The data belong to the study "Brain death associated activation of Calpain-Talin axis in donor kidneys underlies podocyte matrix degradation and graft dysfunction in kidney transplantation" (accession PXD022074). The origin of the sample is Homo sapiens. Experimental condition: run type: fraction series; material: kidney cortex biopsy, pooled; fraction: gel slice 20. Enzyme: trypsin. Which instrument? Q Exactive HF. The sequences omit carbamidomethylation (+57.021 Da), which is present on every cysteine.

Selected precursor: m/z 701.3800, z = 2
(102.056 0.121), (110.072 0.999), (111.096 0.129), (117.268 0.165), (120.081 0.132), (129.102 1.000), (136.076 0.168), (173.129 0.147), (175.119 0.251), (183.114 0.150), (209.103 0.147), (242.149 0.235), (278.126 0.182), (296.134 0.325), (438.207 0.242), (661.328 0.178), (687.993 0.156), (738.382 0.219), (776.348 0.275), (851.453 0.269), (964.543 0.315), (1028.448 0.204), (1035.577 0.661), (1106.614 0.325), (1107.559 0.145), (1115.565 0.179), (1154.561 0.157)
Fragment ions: 175.119 = y1+, 738.382 = y6+, 851.453 = y7+, 964.543 = y8+, 1035.577 = y9+, 1106.614 = y10+, 296.134 = b3+, 438.207 = b5+, 278.126 = b3-H2O+, 209.103 = AH internal, 110.072 = imm. H, 136.076 = imm. Y
Peptide: SAHAAIIAYDLTR, secure
Molecular formula: C62H100N18O19 | Monoisotopic mass: 1400.7412 Da | Matched intensity: 55% | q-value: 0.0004 | Protein match: Ras-related protein Rab-19 (RAB19, A4D1S5) | Residues: 89-101 | Taxon: Homo sapiens | Measured neutral mass: 1400.745 Da | Residues whose order the peaks leave open: S1-H3, A8-T12